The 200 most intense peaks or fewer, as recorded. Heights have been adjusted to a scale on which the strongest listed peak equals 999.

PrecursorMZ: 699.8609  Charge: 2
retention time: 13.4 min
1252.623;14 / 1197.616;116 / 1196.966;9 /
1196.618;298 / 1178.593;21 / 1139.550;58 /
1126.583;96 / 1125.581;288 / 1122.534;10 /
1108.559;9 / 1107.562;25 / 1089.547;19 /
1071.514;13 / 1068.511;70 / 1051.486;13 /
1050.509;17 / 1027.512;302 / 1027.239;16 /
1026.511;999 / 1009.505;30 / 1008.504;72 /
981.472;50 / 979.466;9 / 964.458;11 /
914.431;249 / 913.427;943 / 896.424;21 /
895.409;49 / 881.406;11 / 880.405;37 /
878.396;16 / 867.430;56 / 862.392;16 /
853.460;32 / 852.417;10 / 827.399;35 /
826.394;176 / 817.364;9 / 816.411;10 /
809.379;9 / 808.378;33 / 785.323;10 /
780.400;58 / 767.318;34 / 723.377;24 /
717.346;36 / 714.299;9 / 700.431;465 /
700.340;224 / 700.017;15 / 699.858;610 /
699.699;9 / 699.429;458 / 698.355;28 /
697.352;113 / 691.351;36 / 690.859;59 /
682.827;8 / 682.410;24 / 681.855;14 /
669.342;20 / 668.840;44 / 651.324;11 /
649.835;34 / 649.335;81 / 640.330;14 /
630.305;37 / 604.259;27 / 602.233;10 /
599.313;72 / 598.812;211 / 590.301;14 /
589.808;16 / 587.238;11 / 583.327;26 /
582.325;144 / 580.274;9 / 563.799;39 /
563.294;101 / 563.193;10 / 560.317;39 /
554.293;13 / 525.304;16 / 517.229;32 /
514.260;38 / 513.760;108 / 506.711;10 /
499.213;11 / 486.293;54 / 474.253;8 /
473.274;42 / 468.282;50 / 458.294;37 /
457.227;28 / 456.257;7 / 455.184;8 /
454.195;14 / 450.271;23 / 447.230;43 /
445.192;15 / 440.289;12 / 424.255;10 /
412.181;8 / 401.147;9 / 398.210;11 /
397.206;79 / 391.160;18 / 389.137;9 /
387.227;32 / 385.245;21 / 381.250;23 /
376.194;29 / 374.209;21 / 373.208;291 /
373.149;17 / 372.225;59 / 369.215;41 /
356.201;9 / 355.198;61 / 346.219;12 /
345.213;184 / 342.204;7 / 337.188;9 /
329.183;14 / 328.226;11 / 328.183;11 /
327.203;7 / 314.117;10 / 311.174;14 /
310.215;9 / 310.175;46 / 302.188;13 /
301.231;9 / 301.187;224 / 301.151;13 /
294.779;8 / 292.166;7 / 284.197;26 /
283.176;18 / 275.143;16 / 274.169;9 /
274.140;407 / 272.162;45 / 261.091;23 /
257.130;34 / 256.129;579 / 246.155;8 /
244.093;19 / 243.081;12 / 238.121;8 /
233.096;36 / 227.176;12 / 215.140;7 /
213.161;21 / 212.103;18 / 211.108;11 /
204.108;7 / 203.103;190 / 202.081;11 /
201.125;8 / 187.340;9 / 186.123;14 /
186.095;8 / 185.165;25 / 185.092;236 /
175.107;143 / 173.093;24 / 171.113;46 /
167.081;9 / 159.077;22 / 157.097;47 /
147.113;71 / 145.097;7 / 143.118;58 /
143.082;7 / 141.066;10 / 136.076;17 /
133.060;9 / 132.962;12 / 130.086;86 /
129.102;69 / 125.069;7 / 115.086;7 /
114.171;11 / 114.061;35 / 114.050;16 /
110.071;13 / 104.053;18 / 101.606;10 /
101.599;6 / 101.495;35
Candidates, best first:
1) TTAVLSEDGKSYK: 0.99
Molecular formula: C60H99N15O23
Calculated monoisotopic mass: 1397.7038 Da
Error: +2.4 ppm
Intensity explained: 71%
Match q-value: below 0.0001
Protein: Butyryl-CoA dehydrogenase (Celly_2543, F0RIL6)
Location: 165-177
Fragment matches: 129.10 y1-H2O, 130.09 y1-NH3, 136.08 imm. Y, 143.12 int(AV-CO), 145.10 int(TA-CO), 147.11 y1, 171.11 int(AV), 173.09 int(TA), 175.11 a2, 185.09 b2-H2O, 185.17 int(VL-CO), 186.10 b2-H2O isotope, 186.12 int(GK), 201.13 int(LS), 203.10 b2, 204.11 b2 isotope, 213.16 int(VL), 256.13 b3-H2O, 257.13 b3-H2O isotope, 272.16 int(TAV), 274.14 b3, 275.14 b3 isotope, 284.20 int(AVL), 292.17 y2-H2O, 301.15 int(DGK), 310.18 y2, 345.21 a4, 346.22 a4 isotope, 355.20 b4-H2O, 356.20 b4-H2O isotope, 373.21 b4, 374.21 b4 isotope, 385.25 int(TAVL), 397.21 y3, 398.21 y3 isotope, 445.19 int(LSED), 468.28 b5-H2O, 486.29 b5, 513.76 y9 2+, 514.26 y9 2+ isotope, 525.30 y4, 554.29 y10-H2O 2+, 563.29 y10 2+, 563.80 y10 2+ isotope, 582.33 y5, 583.33 y5 isotope, 589.81 y11-H2O 2+, 590.30 y11-NH3 2+, 598.81 y11 2+, 599.31 y11 2+ isotope, 640.33 y12-H2O 2+, 649.34 y12 2+, 649.84 y12 2+ isotope, 690.86 precursor-H2O 2+, 691.35 precursor-NH3 2+, 697.35 y6, 698.36 y6 isotope, 699.86 precursor 2+, 808.38 y7-H2O, 809.38 y7-H2O isotope, 826.39 y7, 827.40 y7 isotope, 895.41 y8-H2O, 913.43 y8, 914.43 y8 isotope, 1008.50 y9-H2O, 1009.51 y9-H2O isotope, 1026.51 y9, 1027.51 y9 isotope, 1089.55 b11, 1107.56 y10-H2O, 1108.56 y10-H2O isotope, 1125.58 y10, 1126.58 y10 isotope, 1196.62 y11, 1197.62 y11 isotope
Likely interfering peptide: EMASNSGYIASNR, charge 2, m/z 700.32; its peaks: 261.09 b2, 376.19 y3, 447.23 y4, 560.32 y5, 723.38 y6, 780.40 y7, 867.43 y8, 981.47 y9, 1068.51 y10, 1139.55 y11

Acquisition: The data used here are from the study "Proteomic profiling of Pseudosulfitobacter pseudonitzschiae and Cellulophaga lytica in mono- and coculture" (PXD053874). The study covers Cellulophaga lytica and Pseudosulfitobacter pseudonitzschiae. Cells harvested from RMAR agar plates, lysed in SDS/DTT buffer by sonication, digested using protein aggregation capture on microparticles; nano-LC (nLC1000) Orbitrap Exploris 480 data-dependent MS/MS, label-free quantification with MaxQuant. Conditions of this sample: material: cells from agar colonies; medium: RMAR agar (1.2% agar). Protease: trypsin. Data were collected with HCD fragmentation on Orbitrap Exploris 480.